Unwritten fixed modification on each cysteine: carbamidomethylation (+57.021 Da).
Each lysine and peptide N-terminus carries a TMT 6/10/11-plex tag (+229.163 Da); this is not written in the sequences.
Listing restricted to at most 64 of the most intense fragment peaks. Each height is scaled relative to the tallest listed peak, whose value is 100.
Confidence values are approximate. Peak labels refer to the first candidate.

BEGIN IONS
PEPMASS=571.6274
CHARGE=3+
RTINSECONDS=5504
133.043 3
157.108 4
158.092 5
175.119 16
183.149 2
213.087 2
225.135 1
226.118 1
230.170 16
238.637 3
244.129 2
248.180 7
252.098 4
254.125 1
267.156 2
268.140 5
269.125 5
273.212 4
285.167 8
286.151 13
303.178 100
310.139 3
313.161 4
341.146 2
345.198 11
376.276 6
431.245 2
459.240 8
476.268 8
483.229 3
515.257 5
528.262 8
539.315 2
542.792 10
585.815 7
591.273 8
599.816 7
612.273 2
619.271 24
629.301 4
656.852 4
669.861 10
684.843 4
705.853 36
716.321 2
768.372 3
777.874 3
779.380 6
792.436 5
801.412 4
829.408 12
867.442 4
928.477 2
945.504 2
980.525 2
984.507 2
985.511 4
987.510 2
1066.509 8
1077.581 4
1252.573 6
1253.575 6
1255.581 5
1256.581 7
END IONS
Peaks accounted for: {"303.178": "y(2)", "705.853": "b(10)²⁺", "619.271": "b(3)", "175.119": "y(1)", "230.170": "tag ion", "286.151": "y(2)-NH3", "829.408": "b(5)", "345.198": "b(1)", "542.792": "b(7)²⁺", "591.273": "a(3)", "285.167": "y(2)-H2O", "459.240": "b(2)", "599.816": "b(8)²⁺", "515.257": "y(4)", "158.092": "y(1)-NH3", "1077.581": "y(9)-NH3", "867.442": "y(7)-NH3", "684.843": "y(11)²⁺", "157.108": "y(1)-H2O", "801.412": "a(5)", "629.301": "y(5)", "768.372": "y(6)-NH3", "133.043": "immonium C(cam)", "483.229": "int RNPD", "612.273": "y(5)-NH3", "928.477": "b(6)", "716.321": "b(4)", "213.087": "int PD", "341.146": "int PDQ", "980.525": "y(8)-NH3", "431.245": "a(2)"}
Proposed peptides:
  DNCPLVRNPDQR - 0.99
Modifications: only the fixed ones | Chemical formula: C67[13C]4H118N23[15N]O23S | Calculated mass: 1711.8627 Da | Error: -1.4 ppm | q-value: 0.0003 | Protein: Cartilage oligomeric matrix protein (COMP, P49747) | Residues: 326-337 | Organism: Homo sapiens | Observed mass: 1711.860 Da | Order not shown by the fragments: P9-D10

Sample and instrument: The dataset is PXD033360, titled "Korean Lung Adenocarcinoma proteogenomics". The sample under study is from Homo sapiens. Experimental condition: material: lung tissue; clinical group: never-smoker lung adenocarcinoma without EGFR or ALK alteration; extract: tryptic peptides, high-pH reversed-phase fraction, global proteome; fraction: 22. Digestion protease: trypsin. Spectra were acquired by HCD fragmentation; the instrument was Q Exactive.